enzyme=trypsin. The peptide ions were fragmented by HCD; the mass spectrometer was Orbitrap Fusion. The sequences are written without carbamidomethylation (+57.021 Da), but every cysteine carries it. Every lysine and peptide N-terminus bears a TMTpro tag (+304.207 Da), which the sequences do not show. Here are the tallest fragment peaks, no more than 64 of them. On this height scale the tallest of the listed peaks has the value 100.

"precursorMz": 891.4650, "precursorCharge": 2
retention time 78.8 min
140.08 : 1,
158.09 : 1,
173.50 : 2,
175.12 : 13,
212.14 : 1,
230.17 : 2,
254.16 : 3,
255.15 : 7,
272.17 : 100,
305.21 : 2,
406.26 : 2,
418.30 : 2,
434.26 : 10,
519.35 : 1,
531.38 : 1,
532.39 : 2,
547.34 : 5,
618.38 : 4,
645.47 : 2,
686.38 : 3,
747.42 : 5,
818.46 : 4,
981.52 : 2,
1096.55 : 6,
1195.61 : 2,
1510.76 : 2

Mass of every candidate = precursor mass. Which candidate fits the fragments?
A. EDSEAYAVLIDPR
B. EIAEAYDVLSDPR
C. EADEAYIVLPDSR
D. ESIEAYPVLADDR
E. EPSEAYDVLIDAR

EIAEAYDVLSDPR, choice B. Matched fragment ions of the b and y series: 4 for A, 12 for B, 5 for C, 2 for D and 2 for E.

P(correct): 0.99
Fragment matches:
158.09 → y1-NH3
175.12 → y1
254.16 → y2-H2O
255.15 → y2-NH3
272.17 → y2
305.21 → cleaved tag
406.26 → a1
434.26 → b1
519.35 → a2
547.34 → b2
618.38 → b3
686.38 → y6
747.42 → b4
818.46 → b5
981.52 → b6
1096.55 → b7
1195.61 → b8
1510.76 → b11